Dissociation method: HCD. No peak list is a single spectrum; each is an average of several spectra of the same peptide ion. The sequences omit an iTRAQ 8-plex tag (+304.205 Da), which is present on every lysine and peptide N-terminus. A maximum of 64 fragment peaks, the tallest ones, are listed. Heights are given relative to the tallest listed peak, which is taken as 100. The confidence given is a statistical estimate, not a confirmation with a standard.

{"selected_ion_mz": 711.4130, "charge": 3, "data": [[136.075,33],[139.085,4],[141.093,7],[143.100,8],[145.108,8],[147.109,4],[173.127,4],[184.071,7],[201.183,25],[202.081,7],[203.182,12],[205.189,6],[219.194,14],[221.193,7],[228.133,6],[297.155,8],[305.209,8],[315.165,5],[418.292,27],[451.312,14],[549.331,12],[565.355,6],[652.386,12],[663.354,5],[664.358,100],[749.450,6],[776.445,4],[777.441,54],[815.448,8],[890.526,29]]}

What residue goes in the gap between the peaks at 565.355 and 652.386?
Observed 87.031, residue mass 87.032, matched to serine (S).

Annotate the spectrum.
451.31 y1 | 565.36 y2 | 652.39 y3 | 815.45 y4 | 418.29 b1 | 549.33 b2 | 664.36 b3 | 777.44 b4 | 890.53 b5 | 749.45 a4 | 184.07 int. NS-H2O | 202.08 int. NS | 228.13 int. IN | 297.16 int. INS-H2O | 315.17 int. INS | 136.08 immonium Y | 305.21 tag ion

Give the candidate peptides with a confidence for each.
LMDIIINSLYSNK - firm, 99%

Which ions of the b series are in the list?
b1, b2, b3, b4 and b5.

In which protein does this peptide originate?
Endoplasmin homolog (HSP90-7, Q9STX5), residues 88 to 100.

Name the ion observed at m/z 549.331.
m/z 549.331 is assigned as b2, that is, the first 2 residues (LM), charge 1+.